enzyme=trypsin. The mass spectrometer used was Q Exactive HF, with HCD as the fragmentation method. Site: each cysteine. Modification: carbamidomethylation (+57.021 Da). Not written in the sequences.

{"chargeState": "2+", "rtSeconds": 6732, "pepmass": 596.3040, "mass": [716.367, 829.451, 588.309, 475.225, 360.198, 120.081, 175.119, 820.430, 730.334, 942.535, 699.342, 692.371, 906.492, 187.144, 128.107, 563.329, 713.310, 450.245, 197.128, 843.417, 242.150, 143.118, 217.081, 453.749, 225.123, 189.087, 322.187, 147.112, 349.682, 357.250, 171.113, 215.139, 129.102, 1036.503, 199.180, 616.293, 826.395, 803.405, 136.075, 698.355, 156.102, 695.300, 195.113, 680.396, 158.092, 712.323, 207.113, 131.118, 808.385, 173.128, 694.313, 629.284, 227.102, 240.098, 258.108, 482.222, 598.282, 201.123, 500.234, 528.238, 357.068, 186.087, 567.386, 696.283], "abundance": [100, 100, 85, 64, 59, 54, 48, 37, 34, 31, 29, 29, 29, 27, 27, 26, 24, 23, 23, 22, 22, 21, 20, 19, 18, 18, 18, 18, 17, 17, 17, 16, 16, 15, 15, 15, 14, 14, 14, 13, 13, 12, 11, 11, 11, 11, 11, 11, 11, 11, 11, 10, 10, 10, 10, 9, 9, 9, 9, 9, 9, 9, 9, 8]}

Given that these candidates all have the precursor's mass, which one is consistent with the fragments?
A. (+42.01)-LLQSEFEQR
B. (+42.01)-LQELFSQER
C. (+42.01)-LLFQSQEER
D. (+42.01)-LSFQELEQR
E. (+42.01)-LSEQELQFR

(+42.01)-LSEQELQFR, option E. The counts of b and y ions that match are 3 for A, 3 for B, 3 for C, 3 for D and 9 for E.

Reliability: 0.90
Fragment ions: 120.081 -> immonium F | 128.107 -> a1 | 156.102 -> b1 | 158.092 -> y1-NH3 | 175.119 -> y1 | 215.139 -> a2 | 225.123 -> b2-H2O | 322.187 -> y2 | 450.245 -> y3 | 482.222 -> b4-H2O | 500.234 -> b4 | 563.329 -> y4 | 692.371 -> y5 | 803.405 -> y6-NH3 | 820.430 -> y6 | 1036.503 -> y8